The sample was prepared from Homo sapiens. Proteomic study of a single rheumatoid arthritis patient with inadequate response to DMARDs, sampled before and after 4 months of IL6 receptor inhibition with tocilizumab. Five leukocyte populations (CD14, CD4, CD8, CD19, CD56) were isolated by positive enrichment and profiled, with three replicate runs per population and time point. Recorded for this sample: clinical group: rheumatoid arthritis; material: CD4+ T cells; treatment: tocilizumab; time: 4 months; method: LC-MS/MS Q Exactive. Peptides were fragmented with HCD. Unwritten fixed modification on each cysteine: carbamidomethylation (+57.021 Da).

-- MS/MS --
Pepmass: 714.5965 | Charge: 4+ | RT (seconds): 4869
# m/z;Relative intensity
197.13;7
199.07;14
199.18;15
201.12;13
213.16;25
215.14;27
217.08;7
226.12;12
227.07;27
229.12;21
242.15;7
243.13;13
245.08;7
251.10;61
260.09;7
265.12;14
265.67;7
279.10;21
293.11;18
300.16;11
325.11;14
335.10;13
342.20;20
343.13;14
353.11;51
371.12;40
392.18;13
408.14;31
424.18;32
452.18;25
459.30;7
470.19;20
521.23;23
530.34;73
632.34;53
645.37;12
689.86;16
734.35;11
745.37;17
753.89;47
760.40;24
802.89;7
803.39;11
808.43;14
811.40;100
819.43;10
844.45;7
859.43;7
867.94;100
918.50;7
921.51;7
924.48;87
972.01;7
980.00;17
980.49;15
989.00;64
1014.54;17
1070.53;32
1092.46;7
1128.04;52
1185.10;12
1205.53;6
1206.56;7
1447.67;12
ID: EDGSVIDYELIDQDARDLYDAGVKR
Assignment confidence: 99%
Competing matches: none in contention
Mods: none; Theoretical neutral mass: 2854.3621 Da; Intensity explained: 77%; Source protein: Annexin A2 (ANXA2, P07355); Position in protein: 181-205; Organism: Homo sapiens; Measured neutral mass: 2854.357 Da; Order taken from the database: E1-D2, G3-I6, A15-D17, G22-R25
Ion assignments: 459.30 (y4) | 530.34 (y5) | 265.67 (y5++) | 645.37 (y6) | 808.43 (y7) | 921.51 (y8) | 632.34 (y11++) | 689.86 (y12++) | 753.89 (y13++) | 811.40 (y14++) | 867.94 (y15++) | 924.48 (y16++) | 989.00 (y17++) | 1070.53 (y18++) | 1128.04 (y19++) | 245.08 (b2) | 745.37 (y13-NH3++) | 802.89 (y14-NH3++) | 859.43 (y15-NH3++) | 980.00 (y17-H2O++) | 980.49 (y17-NH3++) | 227.07 (b2-H2O) | 371.12 (b4-H2O) | 470.19 (b5-H2O) | 217.08 (a2) | 201.12 (internal ID-CO) | 213.16 (internal VI) | 215.14 (internal EL-CO) | 229.12 (internal ID) | 243.13 (internal EL) | 251.10 (internal DY-CO) | 260.09 (internal DGS) | 265.12 (internal YE-CO) | 279.10 (internal DY) | 293.11 (internal YE) | 342.20 (internal LID) | 392.18 (internal IDY) | 408.14 (internal DYE) | 521.23 (internal IDYE) | 803.39 (y14-NH3++ 13C)